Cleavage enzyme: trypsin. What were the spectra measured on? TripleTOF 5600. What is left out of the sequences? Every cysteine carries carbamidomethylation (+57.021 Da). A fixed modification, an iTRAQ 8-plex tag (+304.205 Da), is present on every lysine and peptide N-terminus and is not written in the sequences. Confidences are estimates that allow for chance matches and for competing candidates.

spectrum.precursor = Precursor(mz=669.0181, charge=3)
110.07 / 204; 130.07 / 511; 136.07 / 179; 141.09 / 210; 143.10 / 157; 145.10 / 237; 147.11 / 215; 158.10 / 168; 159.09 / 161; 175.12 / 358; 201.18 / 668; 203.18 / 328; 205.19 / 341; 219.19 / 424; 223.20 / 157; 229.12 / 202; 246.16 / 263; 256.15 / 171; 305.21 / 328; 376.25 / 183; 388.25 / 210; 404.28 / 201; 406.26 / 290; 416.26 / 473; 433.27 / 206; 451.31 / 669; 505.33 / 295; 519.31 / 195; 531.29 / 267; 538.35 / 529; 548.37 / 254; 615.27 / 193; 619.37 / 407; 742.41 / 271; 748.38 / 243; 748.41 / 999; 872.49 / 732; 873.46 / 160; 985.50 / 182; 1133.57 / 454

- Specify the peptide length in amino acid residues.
  A total of 12 residues.

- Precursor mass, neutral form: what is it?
  The neutral mass is 2004.032 Da, from (m/z − 1.00728) × 3.

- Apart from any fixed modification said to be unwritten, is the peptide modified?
  None.

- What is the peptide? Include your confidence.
  - TVNEPWTMGFSK | probable, 90%

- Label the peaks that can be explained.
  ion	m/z
b4	748.41
y1	451.31
y2	538.35
b3	619.37
b2	505.33

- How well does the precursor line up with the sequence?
  The error is -13.7 ppm, given a calculated m/z of 669.0273.